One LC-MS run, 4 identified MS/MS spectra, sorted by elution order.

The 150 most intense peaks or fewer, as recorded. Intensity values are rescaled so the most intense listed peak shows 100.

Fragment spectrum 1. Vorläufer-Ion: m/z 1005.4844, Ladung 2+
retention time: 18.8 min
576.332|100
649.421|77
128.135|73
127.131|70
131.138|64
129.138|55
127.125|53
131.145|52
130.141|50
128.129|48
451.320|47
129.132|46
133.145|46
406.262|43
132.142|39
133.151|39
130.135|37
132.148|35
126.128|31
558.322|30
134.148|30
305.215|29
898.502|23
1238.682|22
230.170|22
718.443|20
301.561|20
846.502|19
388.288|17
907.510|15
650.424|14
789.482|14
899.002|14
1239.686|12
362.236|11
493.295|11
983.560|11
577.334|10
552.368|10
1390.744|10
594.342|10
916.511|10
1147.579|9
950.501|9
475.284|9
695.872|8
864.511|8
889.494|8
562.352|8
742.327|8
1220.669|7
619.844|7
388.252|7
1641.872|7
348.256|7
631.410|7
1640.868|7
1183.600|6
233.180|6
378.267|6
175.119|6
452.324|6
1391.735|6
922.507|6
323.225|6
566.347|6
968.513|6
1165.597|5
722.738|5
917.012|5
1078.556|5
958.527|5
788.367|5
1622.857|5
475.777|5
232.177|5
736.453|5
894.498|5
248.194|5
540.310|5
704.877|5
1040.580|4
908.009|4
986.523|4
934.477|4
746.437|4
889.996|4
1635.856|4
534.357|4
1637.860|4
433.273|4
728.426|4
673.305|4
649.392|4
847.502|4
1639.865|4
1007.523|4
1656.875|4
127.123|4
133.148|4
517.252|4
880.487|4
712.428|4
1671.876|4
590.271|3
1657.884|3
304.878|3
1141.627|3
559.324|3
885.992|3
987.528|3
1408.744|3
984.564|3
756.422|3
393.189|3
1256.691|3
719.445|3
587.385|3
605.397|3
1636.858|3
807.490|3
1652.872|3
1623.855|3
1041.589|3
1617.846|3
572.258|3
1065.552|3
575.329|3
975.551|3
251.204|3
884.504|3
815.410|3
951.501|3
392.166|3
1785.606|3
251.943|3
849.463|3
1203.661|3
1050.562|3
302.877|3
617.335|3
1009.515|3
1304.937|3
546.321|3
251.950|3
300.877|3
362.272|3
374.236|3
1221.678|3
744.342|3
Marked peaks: y1 +K[+304.2071] at 451.320, y2 +T at 552.368, y3 +P at 649.421, b1 +[+304.2071]-T at 406.262, b2 +S at 493.295, y2-H2O at 534.357, y3-H2O at 631.410, y4-H3PO4 at 718.443, y5-H3PO4 at 789.482, y6-H3PO4 at 846.502, y7-H3PO4 at 983.560, y8-H3PO4 at 1040.580, y9-H3PO4 at 1141.627, y10-H3PO4 at 1238.682, y10-H3PO4²⁺ at 619.844, b2-H2O at 475.284, b3-H3PO4 at 576.332, b7-H3PO4 at 968.513, a1 at 378.267, int PTGH at 393.189, cleaved tag at 305.215, reporter at 126.128, reporter at 127.123, reporter at 127.125, reporter at 127.131, reporter at 128.129, reporter at 128.135, reporter at 129.132, reporter at 129.138, reporter at 130.135, reporter at 130.141, reporter at 131.138, reporter at 131.145, reporter at 132.142, reporter at 132.148, reporter at 133.145, reporter at 133.148, reporter at 133.151, reporter at 134.148, y1+i at 452.324, b3-H3PO4+i at 577.334, y3+i at 650.424, y4-H3PO4+i at 719.445, y6-H3PO4+i at 847.502, y7-H3PO4+i at 984.564, y8-H3PO4+i at 1041.589, y10-H3PO4+i at 1239.686
Potential peptides:
  [+304.2071]-TST[+79.9663]PTGHGAS[+79.9663]PTK[+304.2071], probability 98%
Protein: Diacylglycerol lipase-alpha (Dagla, Q6WQJ1)

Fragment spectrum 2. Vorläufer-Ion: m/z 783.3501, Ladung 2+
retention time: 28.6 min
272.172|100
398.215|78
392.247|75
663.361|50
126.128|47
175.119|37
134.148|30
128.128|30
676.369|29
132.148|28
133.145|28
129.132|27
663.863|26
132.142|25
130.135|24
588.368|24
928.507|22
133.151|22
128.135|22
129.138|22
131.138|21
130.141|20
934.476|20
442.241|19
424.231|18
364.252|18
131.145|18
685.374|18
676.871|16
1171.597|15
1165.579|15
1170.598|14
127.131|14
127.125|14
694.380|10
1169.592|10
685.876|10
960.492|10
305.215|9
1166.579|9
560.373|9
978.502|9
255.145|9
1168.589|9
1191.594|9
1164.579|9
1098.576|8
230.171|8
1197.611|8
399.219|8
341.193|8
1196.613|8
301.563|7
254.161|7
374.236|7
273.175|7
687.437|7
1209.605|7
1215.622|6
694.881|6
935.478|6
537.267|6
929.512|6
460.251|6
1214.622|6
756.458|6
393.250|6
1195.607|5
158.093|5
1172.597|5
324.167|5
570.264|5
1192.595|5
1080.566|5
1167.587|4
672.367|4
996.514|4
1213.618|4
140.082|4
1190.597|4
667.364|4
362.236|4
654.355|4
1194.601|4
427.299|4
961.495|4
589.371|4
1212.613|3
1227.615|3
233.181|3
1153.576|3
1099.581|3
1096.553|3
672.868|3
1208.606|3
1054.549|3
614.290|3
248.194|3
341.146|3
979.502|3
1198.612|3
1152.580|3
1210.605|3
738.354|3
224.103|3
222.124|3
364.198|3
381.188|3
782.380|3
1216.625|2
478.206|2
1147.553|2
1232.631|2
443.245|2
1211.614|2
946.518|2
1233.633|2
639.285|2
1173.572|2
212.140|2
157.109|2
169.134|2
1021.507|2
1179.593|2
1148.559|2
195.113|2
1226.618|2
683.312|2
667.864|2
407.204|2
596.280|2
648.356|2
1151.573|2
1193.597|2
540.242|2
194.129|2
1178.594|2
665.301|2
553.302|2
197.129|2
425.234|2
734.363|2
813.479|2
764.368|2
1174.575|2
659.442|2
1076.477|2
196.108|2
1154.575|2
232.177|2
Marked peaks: y1 +R at 175.119, y2 +P at 272.172, b1 +[+304.2071]-S at 392.247, b3 +PV at 588.368, b4 +V at 687.437, y1-H2O at 157.109, y1-NH3 at 158.093, y2-H2O at 254.161, y2-NH3 at 255.145, y3-H3PO4 at 341.193, y4-H3PO4 at 442.241, y6-H3PO4 at 614.290, y10-H3PO4 at 1076.477, b5-H3PO4 at 756.458, b6-H3PO4 at 813.479, b7-H3PO4 at 928.507, a1 at 364.252, a3 at 560.373, a4 at 659.442, p-H3PO4²⁺ at 734.363, cleaved tag at 305.215, reporter at 126.128, reporter at 127.125, reporter at 127.131, reporter at 128.128, reporter at 128.135, reporter at 129.132, reporter at 129.138, reporter at 130.135, reporter at 130.141, reporter at 131.138, reporter at 131.145, reporter at 132.142, reporter at 132.148, reporter at 133.145, reporter at 133.151, reporter at 134.148, y2+i at 273.175, b1+i at 393.250, y4-H3PO4+i at 443.245, b3+i at 589.371, b7-H3PO4+i at 929.512
Potential peptides:
  [+304.2071]-SPVVS[+79.9663]GDTS[+79.9663]PR, probability 98%
Protein: Microtubule-associated protein tau (Mapt, P10637)

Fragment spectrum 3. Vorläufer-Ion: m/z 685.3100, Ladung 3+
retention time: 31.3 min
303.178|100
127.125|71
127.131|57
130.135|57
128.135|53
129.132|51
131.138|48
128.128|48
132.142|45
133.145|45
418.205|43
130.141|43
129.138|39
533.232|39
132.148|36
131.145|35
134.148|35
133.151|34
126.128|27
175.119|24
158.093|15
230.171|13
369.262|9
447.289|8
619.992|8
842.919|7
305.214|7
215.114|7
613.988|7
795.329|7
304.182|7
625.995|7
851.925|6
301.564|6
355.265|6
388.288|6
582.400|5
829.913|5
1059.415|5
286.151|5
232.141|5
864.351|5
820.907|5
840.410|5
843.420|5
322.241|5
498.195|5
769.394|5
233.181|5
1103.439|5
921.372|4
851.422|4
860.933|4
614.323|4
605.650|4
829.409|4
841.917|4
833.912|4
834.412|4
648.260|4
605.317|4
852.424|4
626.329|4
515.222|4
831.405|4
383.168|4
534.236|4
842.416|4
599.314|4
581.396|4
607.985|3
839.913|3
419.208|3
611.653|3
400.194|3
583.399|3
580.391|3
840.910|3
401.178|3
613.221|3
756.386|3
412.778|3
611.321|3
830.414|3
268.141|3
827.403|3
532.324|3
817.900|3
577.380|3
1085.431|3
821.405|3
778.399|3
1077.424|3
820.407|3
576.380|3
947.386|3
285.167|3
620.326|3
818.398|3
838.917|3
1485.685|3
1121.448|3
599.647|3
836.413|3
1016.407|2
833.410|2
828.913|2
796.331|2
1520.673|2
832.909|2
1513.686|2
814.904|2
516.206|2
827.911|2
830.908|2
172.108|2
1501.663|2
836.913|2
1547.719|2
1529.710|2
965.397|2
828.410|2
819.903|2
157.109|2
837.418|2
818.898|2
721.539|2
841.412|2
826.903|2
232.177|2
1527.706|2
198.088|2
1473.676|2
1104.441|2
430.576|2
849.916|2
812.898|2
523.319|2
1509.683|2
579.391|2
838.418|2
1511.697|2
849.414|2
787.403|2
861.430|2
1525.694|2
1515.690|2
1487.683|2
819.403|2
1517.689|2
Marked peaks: y1 +R at 175.119, y2 +G at 232.141, y3 +A at 303.178, y4 +D at 418.205, y5 +D at 533.232, y6 +D at 648.260, y7 +F at 795.329, b1²⁺ +[+304.2071]-K[+304.2071] at 369.262, b2²⁺ +S at 412.778, y1-H2O at 157.109, y1-NH3 at 158.093, y2-NH3 at 215.114, y3-H2O at 285.167, y3-NH3 at 286.151, y4-H2O at 400.194, y4-NH3 at 401.178, y5-H2O at 515.222, y5-NH3 at 516.206, y8-H3PO4 at 864.351, y9-H3PO4 at 965.397, b3-H3PO4²⁺ at 447.289, cleaved tag at 305.214, reporter at 126.128, reporter at 127.125, reporter at 127.131, reporter at 128.128, reporter at 128.135, reporter at 129.132, reporter at 129.138, reporter at 130.135, reporter at 130.141, reporter at 131.138, reporter at 131.145, reporter at 132.142, reporter at 132.148, reporter at 133.145, reporter at 133.151, reporter at 134.148, y3+i at 304.182, y4+i at 419.208, y5+i at 534.236, y7+i at 796.331
Potential peptides:
  [+304.2071]-K[+304.2071]SS[+79.9663]TS[+79.9663]FDDDAGR, probability 85%
  [+304.2071]-K[+304.2071]SS[+79.9663]T[+79.9663]SFDDDAGR, probability 10%
Same sequence; the site is what is uncertain.
Protein: Protein piccolo (Pclo, Q9QYX7)

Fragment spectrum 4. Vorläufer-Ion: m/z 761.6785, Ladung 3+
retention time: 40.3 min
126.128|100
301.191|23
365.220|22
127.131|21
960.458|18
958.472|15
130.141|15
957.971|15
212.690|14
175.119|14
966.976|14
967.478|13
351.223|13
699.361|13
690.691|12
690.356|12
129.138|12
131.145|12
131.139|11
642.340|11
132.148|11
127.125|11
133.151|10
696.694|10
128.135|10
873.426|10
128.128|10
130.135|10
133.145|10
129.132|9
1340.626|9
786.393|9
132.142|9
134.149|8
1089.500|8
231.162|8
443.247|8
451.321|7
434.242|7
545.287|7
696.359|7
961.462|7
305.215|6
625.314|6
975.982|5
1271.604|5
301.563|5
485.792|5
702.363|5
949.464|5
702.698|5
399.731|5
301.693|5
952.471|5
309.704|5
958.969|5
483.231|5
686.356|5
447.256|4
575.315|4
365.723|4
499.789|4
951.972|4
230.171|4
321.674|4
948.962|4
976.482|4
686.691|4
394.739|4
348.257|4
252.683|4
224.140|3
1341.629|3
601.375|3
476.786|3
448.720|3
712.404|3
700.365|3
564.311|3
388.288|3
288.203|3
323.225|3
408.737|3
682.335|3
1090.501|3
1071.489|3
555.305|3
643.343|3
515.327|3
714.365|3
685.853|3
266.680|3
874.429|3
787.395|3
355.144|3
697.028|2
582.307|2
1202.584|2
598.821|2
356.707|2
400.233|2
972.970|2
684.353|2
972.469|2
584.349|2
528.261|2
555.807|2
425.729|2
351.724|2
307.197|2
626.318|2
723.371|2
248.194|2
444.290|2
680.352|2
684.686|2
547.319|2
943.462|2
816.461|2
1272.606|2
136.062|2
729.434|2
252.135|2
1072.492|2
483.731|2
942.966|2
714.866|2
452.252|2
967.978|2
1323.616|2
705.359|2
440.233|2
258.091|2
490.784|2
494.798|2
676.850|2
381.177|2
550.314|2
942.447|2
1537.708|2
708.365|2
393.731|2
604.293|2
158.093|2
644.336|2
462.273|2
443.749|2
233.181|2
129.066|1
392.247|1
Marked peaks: y1 +R at 175.119, y2 +I at 288.203, y4 +PC[+57.0215] at 545.287, y5 +P at 642.340, y5²⁺ at 321.674, y7 +SG at 786.393, y8 +S at 873.426, y9 +S at 960.458, y10 +E at 1089.500, y11 +L at 1202.584, b1²⁺ +[+304.2071]-R at 231.162, b2²⁺ +A at 266.680, y1-NH3 at 158.093, y4-NH3 at 528.261, y5-NH3 at 625.314, y9-H2O at 942.447, y10-H2O at 1071.489, y12-H3PO4 at 1271.604, b2-NH3 at 515.327, b3-H3PO4 at 601.375, b3-H3PO4²⁺ at 301.191, b4-H3PO4 at 729.434, b4-H3PO4²⁺ at 365.220, b5-H3PO4 at 816.461, b5-H3PO4²⁺ at 408.737, b5-H2O²⁺ at 448.720, int GPP at 252.135, int PPC[+57.0215] at 355.144, cleaved tag at 305.215, reporter at 126.128, reporter at 127.125, reporter at 127.131, reporter at 128.128, reporter at 128.135, reporter at 129.132, reporter at 129.138, reporter at 130.135, reporter at 130.141, reporter at 131.139, reporter at 131.145, reporter at 132.142, reporter at 132.148, reporter at 133.145, reporter at 133.151, reporter at 134.149, b3-H3PO4²⁺+i at 301.693, b4-H3PO4²⁺+i at 365.723, y5-NH3+i at 626.318, y5+i at 643.343, y7+i at 787.395, y8+i at 874.429, y9+i at 961.462, y10-H2O+i at 1072.492, y10+i at 1090.501, y12-H3PO4+i at 1272.606
Potential peptides:
  [+304.2071]-RAS[+79.9663]QSS[+79.9663]LESSSGPPC[+57.0215]IR, probability 90%
  [+304.2071]-RAS[+79.9663]QS[+79.9663]SLESSSGPPC[+57.0215]IR, probability 5%
Same sequence; the site is what is uncertain.
Protein: Regulating synaptic membrane exocytosis protein 1 (Rims1, Q99NE5)

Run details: Sample source (organism): Mus musculus. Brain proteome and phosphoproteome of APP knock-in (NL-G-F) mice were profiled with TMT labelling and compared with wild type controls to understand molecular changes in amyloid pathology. Sample details: material: brain. Proteins were proteolysed with trypsin. How were the spectra acquired? On Q Exactive HF, using HCD.